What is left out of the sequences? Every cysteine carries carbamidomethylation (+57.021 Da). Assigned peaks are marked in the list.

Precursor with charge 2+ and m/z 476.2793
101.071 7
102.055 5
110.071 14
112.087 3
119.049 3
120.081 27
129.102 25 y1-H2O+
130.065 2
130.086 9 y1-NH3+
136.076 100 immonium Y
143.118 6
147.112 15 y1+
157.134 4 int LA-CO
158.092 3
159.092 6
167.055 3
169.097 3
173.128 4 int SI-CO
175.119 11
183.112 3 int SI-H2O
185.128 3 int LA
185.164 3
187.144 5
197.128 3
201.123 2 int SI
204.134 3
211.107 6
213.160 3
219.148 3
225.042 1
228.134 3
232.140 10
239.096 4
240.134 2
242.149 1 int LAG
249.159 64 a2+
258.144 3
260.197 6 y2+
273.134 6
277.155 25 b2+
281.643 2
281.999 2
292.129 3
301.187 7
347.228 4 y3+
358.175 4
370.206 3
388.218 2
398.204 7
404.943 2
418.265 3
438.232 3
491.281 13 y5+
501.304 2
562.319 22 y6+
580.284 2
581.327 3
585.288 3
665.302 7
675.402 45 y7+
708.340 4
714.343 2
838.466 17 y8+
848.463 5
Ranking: {"IYLAGSSIK": 0.99}
Precursor mass error: +0.4 ppm
Explained intensity: 63%
Cleavages seen: 7 of 8
Protein: Arrestin domain-containing protein 5 (ARRDC5, A6NEK1)
Protein positions: 30-38
Precursor neutral mass: 950.544 Da

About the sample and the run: organism=Homo sapiens. Experimental condition: material: ejaculated spermatozoa. Digestion enzyme: trypsin. Method used for fragmentation: HCD.